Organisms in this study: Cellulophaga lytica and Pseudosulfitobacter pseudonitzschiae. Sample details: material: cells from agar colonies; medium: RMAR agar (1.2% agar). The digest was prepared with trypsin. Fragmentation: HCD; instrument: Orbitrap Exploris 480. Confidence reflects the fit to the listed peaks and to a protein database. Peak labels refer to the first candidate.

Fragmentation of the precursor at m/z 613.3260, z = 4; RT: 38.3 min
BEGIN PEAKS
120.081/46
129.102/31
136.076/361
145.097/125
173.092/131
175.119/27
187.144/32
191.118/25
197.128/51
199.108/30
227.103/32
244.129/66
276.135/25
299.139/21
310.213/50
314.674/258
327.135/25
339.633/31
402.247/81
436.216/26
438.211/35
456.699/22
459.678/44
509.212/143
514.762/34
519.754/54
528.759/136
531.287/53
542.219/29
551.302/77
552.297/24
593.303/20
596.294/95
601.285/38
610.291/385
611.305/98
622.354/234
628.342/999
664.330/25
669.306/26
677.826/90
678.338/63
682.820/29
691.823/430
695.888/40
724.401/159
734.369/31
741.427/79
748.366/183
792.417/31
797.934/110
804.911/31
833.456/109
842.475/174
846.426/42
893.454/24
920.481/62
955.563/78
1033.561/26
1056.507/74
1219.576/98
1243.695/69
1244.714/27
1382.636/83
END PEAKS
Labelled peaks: y(1)+ (175.119), y(3)+ (402.247), y(4)+ (531.287), y(5)+ (628.342), y(5)++ (314.674), y(6)+ (741.427), y(7)+ (842.475), y(8)+ (955.563), b(4)+ (438.211), b(9)+ (893.454), b(10)+ (1056.507), b(10)++ (528.759), b(11)+ (1219.576), b(11)++ (610.291), b(12)+ (1382.636), b(12)++ (691.823), b(13)++ (748.366), b(14)++ (804.911), y(6)-NH3+ (724.401), b(10)-H2O++ (519.754), b(11)-H2O++ (601.285), b(12)-H2O++ (682.820), b(15)-H2O++ (846.426), PE-CO internal (199.108), PE internal (227.103), YY-CO internal (299.139), YY internal (327.135), Imm-Y (136.076)
Rank 1: KGDHLPSGTYYYILTIPELNR
Confidence: confident, 98%
Mods: none; Calculated mass: 2449.2642 Da; Precursor mass error: +4.4 ppm; Source protein: Ig-like domain-containing protein (Celly_3260, F0RF61); Order taken from the database: K1-H4, L5-T9, L19-N20